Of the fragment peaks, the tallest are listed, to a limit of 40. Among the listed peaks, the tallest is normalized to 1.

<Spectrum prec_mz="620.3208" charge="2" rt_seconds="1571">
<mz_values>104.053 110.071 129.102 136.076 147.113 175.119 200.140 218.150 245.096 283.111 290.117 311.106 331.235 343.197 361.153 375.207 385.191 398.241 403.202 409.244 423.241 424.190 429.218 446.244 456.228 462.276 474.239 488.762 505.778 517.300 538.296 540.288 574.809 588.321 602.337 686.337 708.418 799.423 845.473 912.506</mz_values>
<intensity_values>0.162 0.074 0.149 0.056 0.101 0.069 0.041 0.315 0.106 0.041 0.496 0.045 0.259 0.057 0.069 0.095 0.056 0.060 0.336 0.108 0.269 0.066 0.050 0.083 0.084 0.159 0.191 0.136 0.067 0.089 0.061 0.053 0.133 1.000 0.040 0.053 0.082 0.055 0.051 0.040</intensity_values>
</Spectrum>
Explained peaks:
  588.32 precursor-CH4SO++
  104.05 M immonium
  517.30 y3
  175.12 y1
  424.19 b3
  538.30 y8-NH3++
  136.08 Y immonium
  799.42 y6-NH3
  686.34 y5-NH3
  311.11 b2
  283.11 a2
  912.51 y7-NH3
Interpretation: M[Oxidation]YLIADWRR
Match confidence: strong, 90%
Modified residues: oxidation on M1; Formula: C56H86N16O14S; Precursor error: +3.3 ppm; Protein: Aspartate--tRNA(Asp/Asn) ligase (aspS, Q6LWU0); Position in protein: 1-9; Measured neutral mass: 1238.627 Da; Residues whose order the peaks leave open: M1-Y2, I4-D6, W7-R8

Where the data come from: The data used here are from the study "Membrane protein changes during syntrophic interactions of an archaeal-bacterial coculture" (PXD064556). The study covers Nitratidesulfovibrio vulgaris str. Hildenborough and Methanococcus maripaludis S2. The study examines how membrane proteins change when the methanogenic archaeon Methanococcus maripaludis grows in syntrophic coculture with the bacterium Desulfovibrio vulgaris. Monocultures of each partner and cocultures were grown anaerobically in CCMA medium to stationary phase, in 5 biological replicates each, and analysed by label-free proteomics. Sample details: treatment: monoculture; material: whole cells; medium: CCMA medium, anaerobic, 37 °C; time: stationary phase. The digesting enzyme was trypsin. Measured on Orbitrap Exploris 480 (HCD).